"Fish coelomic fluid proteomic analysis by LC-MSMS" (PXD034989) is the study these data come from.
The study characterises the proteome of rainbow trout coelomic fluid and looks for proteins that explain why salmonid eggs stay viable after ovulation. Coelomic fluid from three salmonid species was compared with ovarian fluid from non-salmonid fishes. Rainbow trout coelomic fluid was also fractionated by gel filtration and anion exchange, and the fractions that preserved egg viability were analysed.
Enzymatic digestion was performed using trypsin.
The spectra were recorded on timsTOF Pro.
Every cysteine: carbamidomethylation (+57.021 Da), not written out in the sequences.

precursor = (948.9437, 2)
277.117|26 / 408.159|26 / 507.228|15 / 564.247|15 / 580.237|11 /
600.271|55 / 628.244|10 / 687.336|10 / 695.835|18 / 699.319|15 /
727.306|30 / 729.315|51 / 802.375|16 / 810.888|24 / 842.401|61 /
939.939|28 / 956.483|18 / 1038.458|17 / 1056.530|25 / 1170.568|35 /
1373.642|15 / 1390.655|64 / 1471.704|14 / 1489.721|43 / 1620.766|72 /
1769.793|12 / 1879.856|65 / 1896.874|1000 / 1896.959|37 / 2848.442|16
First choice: FEMVGYNTLLESHNDK [99%]
Mods: none | Elemental formula: C83H125N21O28S | Monoisotopic mass: 1895.8724 Da | Precursor mass error: +0.3 ppm | Explained intensity: 90% | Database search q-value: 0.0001 | Precursor neutral mass: 1895.873 Da | Order taken from the database: F1-E2, T8-L9, S12-K16
Assigned peaks: {"b2": 277.117, "b3": 408.159, "b4": 507.228, "b5": 564.247, "y5": 600.271, "y12^2+": 695.835, "a6": 699.319, "b6": 727.306, "y6": 729.315, "y14-17^2+": 802.375, "y14^2+": 810.888, "y7": 842.401, "p-18^2+": 939.939, "b9-17": 1038.458, "y9": 1056.530, "y10": 1170.568, "y12-17": 1373.642, "y12": 1390.655, "y13-18": 1471.704, "y13": 1489.721, "y14": 1620.766, "p": 1896.874}